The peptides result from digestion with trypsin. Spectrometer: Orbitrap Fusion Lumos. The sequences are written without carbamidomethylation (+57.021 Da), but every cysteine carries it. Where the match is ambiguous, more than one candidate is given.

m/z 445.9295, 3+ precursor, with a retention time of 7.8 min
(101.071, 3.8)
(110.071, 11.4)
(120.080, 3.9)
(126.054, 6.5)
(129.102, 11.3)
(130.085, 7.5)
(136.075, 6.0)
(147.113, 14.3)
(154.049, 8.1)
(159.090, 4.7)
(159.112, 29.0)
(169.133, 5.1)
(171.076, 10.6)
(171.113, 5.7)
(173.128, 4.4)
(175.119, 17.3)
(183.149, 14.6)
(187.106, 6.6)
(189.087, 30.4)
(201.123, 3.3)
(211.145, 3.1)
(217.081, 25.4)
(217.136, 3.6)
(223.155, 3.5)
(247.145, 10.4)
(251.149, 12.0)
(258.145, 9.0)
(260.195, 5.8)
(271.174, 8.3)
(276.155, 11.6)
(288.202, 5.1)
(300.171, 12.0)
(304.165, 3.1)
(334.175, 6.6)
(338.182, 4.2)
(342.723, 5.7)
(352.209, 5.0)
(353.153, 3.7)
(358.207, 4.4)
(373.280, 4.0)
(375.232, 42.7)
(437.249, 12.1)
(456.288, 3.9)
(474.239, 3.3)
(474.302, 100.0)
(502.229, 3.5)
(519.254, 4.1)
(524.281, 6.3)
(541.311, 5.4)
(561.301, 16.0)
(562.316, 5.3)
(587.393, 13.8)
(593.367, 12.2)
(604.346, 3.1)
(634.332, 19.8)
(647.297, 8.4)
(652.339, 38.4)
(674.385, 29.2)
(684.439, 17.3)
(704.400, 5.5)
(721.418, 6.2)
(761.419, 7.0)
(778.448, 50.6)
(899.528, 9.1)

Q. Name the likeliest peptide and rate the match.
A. SVLHSQPIVSIR
Estimated confidence: confident, 99%

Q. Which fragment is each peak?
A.
101.071 → Q immonium
110.071 → H immonium
159.112 → a2
173.128 → internal SI-CO
175.119 → y1
183.149 → internal PI-CO
187.106 → b2
201.123 → internal SI
211.145 → internal PI
223.155 → internal LH-CO
251.149 → internal LH
271.174 → y2-NH3
288.202 → y2
338.182 → internal LHS
342.723 → y6++
353.153 → internal HSQ
358.207 → y3-NH3
375.232 → y3
437.249 → b4
456.288 → y4-H2O
474.302 → y4
524.281 → b5
634.332 → b6-H2O
652.339 → b6
684.439 → y6
899.528 → y8